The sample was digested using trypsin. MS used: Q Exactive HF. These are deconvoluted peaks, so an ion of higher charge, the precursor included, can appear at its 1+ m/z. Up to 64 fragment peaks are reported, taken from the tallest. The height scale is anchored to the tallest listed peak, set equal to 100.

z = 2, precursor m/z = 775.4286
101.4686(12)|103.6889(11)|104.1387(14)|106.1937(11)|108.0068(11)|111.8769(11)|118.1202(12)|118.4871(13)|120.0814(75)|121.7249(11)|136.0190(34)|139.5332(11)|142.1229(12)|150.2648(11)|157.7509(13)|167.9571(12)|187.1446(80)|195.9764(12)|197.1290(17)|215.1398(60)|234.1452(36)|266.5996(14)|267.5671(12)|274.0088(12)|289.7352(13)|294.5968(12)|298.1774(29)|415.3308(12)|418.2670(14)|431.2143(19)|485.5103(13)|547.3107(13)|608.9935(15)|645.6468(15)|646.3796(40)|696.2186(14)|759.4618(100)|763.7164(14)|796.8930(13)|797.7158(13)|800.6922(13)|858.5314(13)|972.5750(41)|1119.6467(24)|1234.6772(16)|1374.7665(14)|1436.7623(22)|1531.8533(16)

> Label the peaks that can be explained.
120.0814 imm. F
187.1446 a2
197.1290 b2-H2O
215.1398 b2
234.1452 y2
298.1774 b3-H2O
418.2670 y4
431.2143 b4
547.3107 y5
646.3796 y6
759.4618 y7
858.5314 y8
972.5750 y9
1119.6467 y10
1234.6772 y11
1436.7623 y13

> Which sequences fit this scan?
* LTTDFNVIVQ[+0.9840]ALSK [99%]

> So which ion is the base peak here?
What appears at m/z 759.4618 is y7, namely the last 7 residues (IVQALSK), charge 1+.

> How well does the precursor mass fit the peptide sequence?
m/z (calc) = 775.4272; error = +1.8 ppm.